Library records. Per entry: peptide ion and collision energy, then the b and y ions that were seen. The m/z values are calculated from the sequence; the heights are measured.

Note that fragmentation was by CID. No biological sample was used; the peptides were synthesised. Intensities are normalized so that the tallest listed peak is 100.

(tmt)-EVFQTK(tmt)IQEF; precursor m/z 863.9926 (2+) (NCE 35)
359.213: 12 b1 / 458.281: 10 b2 / 596.361: 26 b6^2 / 605.350: 8 b3 / 652.903: 27 b7^2 / 716.932: 51 b8^2 / 733.408: 9 b4 / 781.453: 100 b9^2 / 834.456: 5 b5 / 893.529: 8 y5
994.577: 11 y6 / 1122.636: 8 y7 / 1191.714: 4 b6 / 1269.704: 16 y8 / 1304.798: 4 b7 / 1368.772: 9 y9

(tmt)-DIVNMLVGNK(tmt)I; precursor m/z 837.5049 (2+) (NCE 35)
345.197: 59 b1 / 458.281: 38 b2 / 489.360: 11 y2 / 502.312: 3 y7^2 / 557.350: 33 b3 / 559.334: 2 y8^2 / 603.403: 13 y3 / 660.424: 100 y4 / 671.393: 41 b4 / 759.493: 67 y5
771.958: 98 b10^2 / 802.433: 59 b5 / 872.577: 46 y6 / 915.517: 72 b6 / 1003.617: 30 y7 / 1014.586: 67 b7 / 1071.607: 13 b8 / 1117.660: 61 y8 / 1185.650: 11 b9 / 1216.729: 43 y9
1329.812: 20 y10

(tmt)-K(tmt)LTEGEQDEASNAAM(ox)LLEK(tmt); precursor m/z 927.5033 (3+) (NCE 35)
376.276: 34 y1 / 465.805: 11 b4^2 / 505.318: 49 y2 / 558.837: 14 b6^2 / 587.428: 6 b1 / 618.402: 60 y3 / 622.866: 9 b7^2 / 680.380: 100 b8^2 / 700.512: 6 b2 / 731.486: 37 y4
744.901: 29 b9^2 / 780.419: 46 b10^2 / 801.560: 6 b3 / 823.935: 43 b11^2 / 832.922: 6 y13^2 / 878.522: 37 y5 / 880.957: 29 b12^2 / 916.476: 26 b13^2 / 930.602: 6 b4 / 949.559: 31 y6
951.994: 77 b14^2 / 1020.596: 14 y7 / 1025.512: 51 b15^2 / 1082.054: 71 b16^2 / 1116.667: 9 b6 / 1134.639: 14 y8 / 1138.596: 63 b17^2 / 1203.117: 51 b18^2 / 1221.671: 14 y9 / 1244.725: 6 b7
1292.708: 11 y10 / 1359.752: 6 b8 / 1421.751: 11 y11 / 1488.795: 6 b9 / 1559.832: 9 b10 / 1646.864: 3 b11

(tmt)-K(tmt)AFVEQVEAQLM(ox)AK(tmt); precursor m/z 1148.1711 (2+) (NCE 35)
587.428: 100 b1 / 805.534: 50 b3 / 904.602: 50 b4 / 906.528: 50 y6 / 1033.645: 100 b5 / 1161.703: 50 b6 / 1260.772: 50 b7 / 1389.814: 100 b8 / 1391.740: 50 y10 / 1460.851: 50 b9
1588.910: 100 b10 / 1701.994: 50 b11

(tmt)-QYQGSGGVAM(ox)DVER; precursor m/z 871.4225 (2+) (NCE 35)
358.229: 33 b1 / 403.230: 100 y3 / 649.351: 67 b3 / 1006.516: 67 b8 / 1077.553: 33 b9 / 1093.494: 33 y11 / 1339.615: 67 b11 / 1384.616: 33 y13 / 1567.726: 33 b13

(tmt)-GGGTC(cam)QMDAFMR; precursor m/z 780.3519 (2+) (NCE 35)
287.192: 3 b1 / 306.159: 1 y2 / 344.213: 2 b2 / 401.235: 2 b3 / 453.228: 3 y3 / 502.282: 6 b4 / 524.265: 86 y4 / 639.292: 5 y5 / 662.313: 7 b5 / 770.332: 3 y6
790.372: 13 b6 / 898.391: 3 y7 / 921.412: 6 b7 / 1036.439: 100 b8 / 1058.422: 5 y8 / 1107.476: 15 b9 / 1159.469: 2 y9 / 1216.491: 5 y10 / 1254.544: 9 b10 / 1273.512: 4 y11
1385.585: 11 b11

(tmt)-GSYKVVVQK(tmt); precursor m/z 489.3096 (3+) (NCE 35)
252.671: 6 y2^2 / 302.205: 14 y3^2 / 333.195: 16 b4^2 / 351.739: 10 y4^2 / 374.224: 16 b2 / 376.276: 92 y1 / 382.729: 31 b5^2 / 401.273: 14 y5^2 / 432.263: 59 b6^2 / 465.321: 10 y6^2
481.797: 27 b7^2 / 504.334: 63 y2 / 537.287: 12 b3 / 545.827: 14 b8^2 / 546.853: 6 y7^2 / 590.369: 6 y8^2 / 603.403: 100 y3 / 665.382: 14 b4 / 702.471: 24 y4 / 764.450: 14 b5
801.540: 2 y5 / 863.519: 10 b6